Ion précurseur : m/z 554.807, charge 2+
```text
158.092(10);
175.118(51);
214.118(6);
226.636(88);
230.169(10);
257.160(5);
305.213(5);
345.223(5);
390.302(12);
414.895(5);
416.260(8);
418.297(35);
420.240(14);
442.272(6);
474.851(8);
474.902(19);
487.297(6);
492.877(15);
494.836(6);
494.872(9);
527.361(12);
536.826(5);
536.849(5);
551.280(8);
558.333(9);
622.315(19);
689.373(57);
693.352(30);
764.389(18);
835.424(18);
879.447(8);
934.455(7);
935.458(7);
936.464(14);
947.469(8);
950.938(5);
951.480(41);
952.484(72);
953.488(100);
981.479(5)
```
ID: [TMTpro]-DMAAAAVR (firm, 99%)
Modifications: a TMTpro tag on the N-terminus
Formula: C40[13C]7H82N12[15N]2O14S
Matched intensity: 35%
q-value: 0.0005
Protein match: RNA 3'-terminal phosphate cyclase (RtcA, Q9D7H3)
Peak labels: 158.09 (y1-NH3); 175.12 (y1); 214.12 (internal AAA); 257.16 (y2-NH3); 305.21 (tag ion); 345.22 (y3); 416.26 (y4); 420.24 (b1); 487.30 (y5); 551.28 (b2); 558.33 (y6); 622.32 (b3); 689.37 (y7); 693.35 (b4); 764.39 (b5); 835.42 (b6)

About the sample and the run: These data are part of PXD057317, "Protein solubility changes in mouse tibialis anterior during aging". Sample from Mus musculus. Conditions of this sample: material: tibialis anterior muscle; fraction: 54. Proteolytic enzyme: trypsin. Which instrument and fragmentation? Orbitrap Exploris 480 and HCD.